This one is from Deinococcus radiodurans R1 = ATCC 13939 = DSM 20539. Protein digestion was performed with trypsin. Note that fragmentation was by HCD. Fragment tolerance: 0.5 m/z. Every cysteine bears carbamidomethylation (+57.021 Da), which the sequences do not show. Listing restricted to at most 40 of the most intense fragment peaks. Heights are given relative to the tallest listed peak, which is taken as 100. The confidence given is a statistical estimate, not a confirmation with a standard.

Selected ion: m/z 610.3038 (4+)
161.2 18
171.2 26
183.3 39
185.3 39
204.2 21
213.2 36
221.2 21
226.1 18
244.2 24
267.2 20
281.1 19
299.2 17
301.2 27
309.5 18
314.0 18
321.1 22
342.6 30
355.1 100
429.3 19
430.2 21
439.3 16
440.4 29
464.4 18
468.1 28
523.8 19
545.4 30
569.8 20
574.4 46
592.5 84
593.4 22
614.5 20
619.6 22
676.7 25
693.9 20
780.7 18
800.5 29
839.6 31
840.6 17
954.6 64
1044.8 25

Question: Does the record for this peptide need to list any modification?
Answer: No, none.

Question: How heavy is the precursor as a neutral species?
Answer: The neutral mass is 2437.186 Da, from (m/z − 1.00728) × 4.

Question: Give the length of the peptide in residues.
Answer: Peptide length = 21 residues.

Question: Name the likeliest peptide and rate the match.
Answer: RKGDPLLYTPDEVDYMDVSPK
Confidence: 99%

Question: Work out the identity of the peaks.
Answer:
mz,ion
244.2,y2
430.2,y4
545.4,y5
676.7,y6
839.6,y7
954.6,y8
342.6,b3
780.7,b7
1044.8,b9
800.5,b14++
267.2,b2-H2O
439.3,b4-H2O
440.4,b4-NH3
840.6,y7 isotope

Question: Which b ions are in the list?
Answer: b3, b7, b9 and b14.